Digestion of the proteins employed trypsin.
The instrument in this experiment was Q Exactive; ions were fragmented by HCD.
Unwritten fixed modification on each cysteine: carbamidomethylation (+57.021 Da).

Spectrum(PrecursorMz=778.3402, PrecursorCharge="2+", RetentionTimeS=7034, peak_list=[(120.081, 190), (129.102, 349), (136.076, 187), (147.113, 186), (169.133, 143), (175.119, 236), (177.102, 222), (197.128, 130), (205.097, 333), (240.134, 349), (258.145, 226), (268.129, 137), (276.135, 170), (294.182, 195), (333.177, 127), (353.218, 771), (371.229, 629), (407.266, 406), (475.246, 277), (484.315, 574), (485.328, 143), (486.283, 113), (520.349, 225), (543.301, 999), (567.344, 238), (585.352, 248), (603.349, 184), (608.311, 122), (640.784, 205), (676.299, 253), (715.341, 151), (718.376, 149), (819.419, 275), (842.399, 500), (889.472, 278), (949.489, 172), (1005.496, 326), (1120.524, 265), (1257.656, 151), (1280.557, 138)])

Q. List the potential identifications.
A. GFACDWTDAAKGEK
Confidence: 90%
Lower-ranked matches: none

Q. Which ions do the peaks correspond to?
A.
mz,ion
129.102,y1-H2O
205.097,b2
1005.496,y9
819.419,y8
1120.524,y10
676.299,y12^2+
258.145,y2-H2O
177.102,a2
640.784,b12^2+
120.081,immonium F
147.113,y1
603.349,y6
276.135,b3
718.376,y7
1280.557,b12
333.177,y3

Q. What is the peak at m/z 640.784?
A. m/z 640.784 corresponds to b12^2+, i.e. the first 12 residues (GFACDWTDAAKG), charge 2+.